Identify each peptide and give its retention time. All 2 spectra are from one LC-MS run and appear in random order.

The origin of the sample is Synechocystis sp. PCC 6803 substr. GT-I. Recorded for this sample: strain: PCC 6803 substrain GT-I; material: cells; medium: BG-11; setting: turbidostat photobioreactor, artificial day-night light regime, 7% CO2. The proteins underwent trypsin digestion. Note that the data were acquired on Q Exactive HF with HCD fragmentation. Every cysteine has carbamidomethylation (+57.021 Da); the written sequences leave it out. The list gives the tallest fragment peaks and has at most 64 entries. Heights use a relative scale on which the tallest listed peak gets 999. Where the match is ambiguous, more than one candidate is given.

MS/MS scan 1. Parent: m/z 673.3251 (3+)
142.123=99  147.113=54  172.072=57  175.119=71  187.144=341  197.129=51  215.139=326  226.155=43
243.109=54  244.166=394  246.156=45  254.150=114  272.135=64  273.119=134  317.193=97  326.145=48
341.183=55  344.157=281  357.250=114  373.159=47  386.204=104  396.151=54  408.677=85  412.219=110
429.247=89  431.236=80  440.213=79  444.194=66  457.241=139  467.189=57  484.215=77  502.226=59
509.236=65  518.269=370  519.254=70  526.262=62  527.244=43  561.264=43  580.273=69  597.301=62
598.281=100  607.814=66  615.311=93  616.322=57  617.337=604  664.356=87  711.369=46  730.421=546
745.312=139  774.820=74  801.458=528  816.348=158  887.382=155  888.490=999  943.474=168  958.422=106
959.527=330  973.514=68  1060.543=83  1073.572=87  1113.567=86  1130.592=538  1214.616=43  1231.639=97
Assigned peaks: {"y2": 244.166, "b8": 816.348, "b9": 887.382, "b7": 745.312, "y3": 357.250, "b10": 958.422, "y11-18": 1113.567, "b8^2": 408.677, "y10": 1060.543, "b16^2": 774.820, "y9": 973.514, "b9^2": 444.194, "b2": 272.135, "y1": 147.113, "b7^2": 373.159, "y2-18": 226.155}
First choice: RN[Deamidated]GVSDDAAASGCSQAIIPK
Estimated confidence: 98%
Close rivals: none found
RT (min): 31.0

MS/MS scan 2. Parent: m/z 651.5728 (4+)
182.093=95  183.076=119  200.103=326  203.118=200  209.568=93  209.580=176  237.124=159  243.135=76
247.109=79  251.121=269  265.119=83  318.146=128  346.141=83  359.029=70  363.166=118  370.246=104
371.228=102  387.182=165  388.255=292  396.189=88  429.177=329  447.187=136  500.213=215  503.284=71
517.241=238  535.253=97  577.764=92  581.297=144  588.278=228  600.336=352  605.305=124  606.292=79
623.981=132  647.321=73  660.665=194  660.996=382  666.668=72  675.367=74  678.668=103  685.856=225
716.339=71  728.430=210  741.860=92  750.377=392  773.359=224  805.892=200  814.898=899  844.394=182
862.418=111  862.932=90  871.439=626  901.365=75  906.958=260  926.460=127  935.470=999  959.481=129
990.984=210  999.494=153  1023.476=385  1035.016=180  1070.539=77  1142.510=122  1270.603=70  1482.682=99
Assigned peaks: {"y17^2": 935.470, "y14^2": 814.898, "y15^2": 871.439, "y13^2": 750.377, "y5": 600.336, "b2": 200.103, "y3": 388.255, "y16^2": 906.958, "b5-18": 517.241, "b6-18": 588.278, "y12^2": 685.856, "b8-18": 773.359, "y18-17^2": 990.984, "y6": 728.430, "y14-18^2": 805.892, "b9-18": 844.394, "y19^2": 1035.016, "YT-28 internal": 237.124, "y18^2": 999.494, "y15^3": 581.297, "b4-17": 447.187, "y17^3": 623.981, "y17-18^2": 926.460, "b2-17": 183.076, "b3": 363.166, "y3-18": 370.246, "y3-17": 371.228, "b5": 535.253, "b2-18": 182.093, "y13-17^2": 741.860, "y15-17^2": 862.932, "b3-17": 346.141, "YT internal": 265.119, "b6": 606.292, "YT-18 internal": 247.109, "y20^2": 1070.539, "LE internal": 243.135, "prec-17^4": 647.321, "y18^3": 666.668, "b7-18": 716.339, "y4": 503.284}
First choice: QAYTAAQGALEEANRGEDKPN[Deamidated]QLK
Estimated confidence: 99%
Close rivals: none found
RT (min): 29.8